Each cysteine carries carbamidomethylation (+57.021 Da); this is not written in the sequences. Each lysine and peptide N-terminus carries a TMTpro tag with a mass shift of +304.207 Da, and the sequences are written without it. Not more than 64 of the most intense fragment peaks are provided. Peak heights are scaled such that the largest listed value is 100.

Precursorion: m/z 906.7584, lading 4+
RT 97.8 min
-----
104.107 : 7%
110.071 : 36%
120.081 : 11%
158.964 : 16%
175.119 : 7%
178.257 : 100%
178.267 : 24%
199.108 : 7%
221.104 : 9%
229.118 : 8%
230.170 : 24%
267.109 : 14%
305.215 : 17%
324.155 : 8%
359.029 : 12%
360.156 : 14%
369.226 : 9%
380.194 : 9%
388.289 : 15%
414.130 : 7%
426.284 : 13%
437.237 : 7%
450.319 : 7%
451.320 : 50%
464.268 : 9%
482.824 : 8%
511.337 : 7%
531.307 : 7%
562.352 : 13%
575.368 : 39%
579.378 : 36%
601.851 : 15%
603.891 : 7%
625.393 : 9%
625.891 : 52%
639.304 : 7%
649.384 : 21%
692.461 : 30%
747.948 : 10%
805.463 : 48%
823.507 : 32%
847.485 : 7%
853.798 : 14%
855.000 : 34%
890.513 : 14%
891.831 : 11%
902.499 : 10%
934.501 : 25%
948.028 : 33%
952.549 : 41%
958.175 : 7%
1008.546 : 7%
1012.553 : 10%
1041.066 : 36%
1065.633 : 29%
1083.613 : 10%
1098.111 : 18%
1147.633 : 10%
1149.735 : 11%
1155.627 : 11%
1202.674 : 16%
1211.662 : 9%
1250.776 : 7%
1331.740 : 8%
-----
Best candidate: NKLGQTPFDVADEGLVEHLEMLQK [99%]
Modified residues: only the fixed ones | Precursor mass error: +5.4 ppm | Backbone bonds with an ion: 20 of 23 | Species: Mus musculus
Fragment ions:
| m/z | ion |
|---|---|
| 625.891 | b6^2 |
| 451.320 | y1 |
| 805.463 | b9^2 |
| 952.549 | y5 |
| 575.368 | b5^2 |
| 110.071 | imm. H |
| 1041.066 | b14^2 |
| 579.378 | y2 |
| 855.000 | b10^2 |
| 948.028 | b12^2 |
| 823.507 | y4 |
| 692.461 | y3 |
| 1065.633 | y6 |
| 934.501 | b20^3 |
| 305.215 | intact tag |
| 601.851 | y7^2 |
| 890.513 | b11^2 |
| 853.798 | b18^3 |
| 360.156 | int PFD |
| 267.109 | int EH |
| 426.284 | b2^2 |
| 562.352 | y2-NH3 |
| 1149.735 | b5 |
| 120.081 | imm. F |
| 1012.553 | b13^2 |
| 902.499 | p-NH3^4 |
| 747.948 | b8^2 |
| 380.194 | int EHL |
| 1211.662 | b17^2 |
| 482.824 | b3^2 |
| 229.118 | int VE |
| 1331.740 | y8 |
| 1250.776 | b6 |
| 511.337 | b4^2 |
| 199.108 | int TP |

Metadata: Source species: Mus musculus. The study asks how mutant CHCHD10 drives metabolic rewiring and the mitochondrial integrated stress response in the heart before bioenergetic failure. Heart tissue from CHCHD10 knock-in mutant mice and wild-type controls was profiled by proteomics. Recorded for this sample: material: heart. Cleavage enzyme: trypsin. These are HCD spectra acquired on Orbitrap Fusion Lumos.